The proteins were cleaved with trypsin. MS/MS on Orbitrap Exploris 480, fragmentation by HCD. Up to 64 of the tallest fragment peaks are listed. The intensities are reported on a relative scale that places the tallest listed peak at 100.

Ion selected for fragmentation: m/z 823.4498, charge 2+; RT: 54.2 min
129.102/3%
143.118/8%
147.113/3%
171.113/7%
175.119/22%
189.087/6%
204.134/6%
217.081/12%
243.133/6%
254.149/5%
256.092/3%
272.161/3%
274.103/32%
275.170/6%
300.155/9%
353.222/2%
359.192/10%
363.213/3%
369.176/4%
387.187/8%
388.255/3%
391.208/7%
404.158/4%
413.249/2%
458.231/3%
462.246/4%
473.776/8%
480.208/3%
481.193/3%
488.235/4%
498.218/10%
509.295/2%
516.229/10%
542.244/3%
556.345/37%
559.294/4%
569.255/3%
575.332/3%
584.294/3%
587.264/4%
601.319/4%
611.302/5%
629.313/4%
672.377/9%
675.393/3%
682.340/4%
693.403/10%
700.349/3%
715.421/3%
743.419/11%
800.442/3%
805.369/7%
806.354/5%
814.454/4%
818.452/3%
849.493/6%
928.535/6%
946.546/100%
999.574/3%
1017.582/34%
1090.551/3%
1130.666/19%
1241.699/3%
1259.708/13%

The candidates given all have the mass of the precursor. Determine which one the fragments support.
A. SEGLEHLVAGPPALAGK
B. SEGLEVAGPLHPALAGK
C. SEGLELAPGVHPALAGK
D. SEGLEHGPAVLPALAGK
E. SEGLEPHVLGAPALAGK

Select C (SEGLELAPGVHPALAGK).

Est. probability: 99%
Assigned peaks:
m/z 129.102: y1-H2O
m/z 143.118: int(GL-CO)
m/z 147.113: y1
m/z 171.113: int(GL)
m/z 189.087: a2
m/z 204.134: y2
m/z 217.081: b2
m/z 243.133: int(LE)
m/z 254.149: int(PGV)
m/z 256.092: b3-H2O
m/z 274.103: b3
m/z 275.170: y3
m/z 300.155: int(EGL)
m/z 359.192: a4
m/z 369.176: b4-H2O
m/z 387.187: b4
m/z 388.255: y4
m/z 391.208: int(PGVH)
m/z 473.776: y10^2+
m/z 488.235: a5
m/z 498.218: b5-H2O
m/z 509.295: y11^2+
m/z 516.229: b5
m/z 556.345: y6
m/z 559.294: int(PGVHPA)
m/z 601.319: a6
m/z 611.302: b6-H2O
m/z 629.313: b6
m/z 682.340: b7-H2O
m/z 693.403: y7
m/z 700.349: b7
m/z 849.493: y9
m/z 946.546: y10
m/z 1017.582: y11
m/z 1090.551: b11
m/z 1130.666: y12
m/z 1241.699: y13-H2O
m/z 1259.708: y13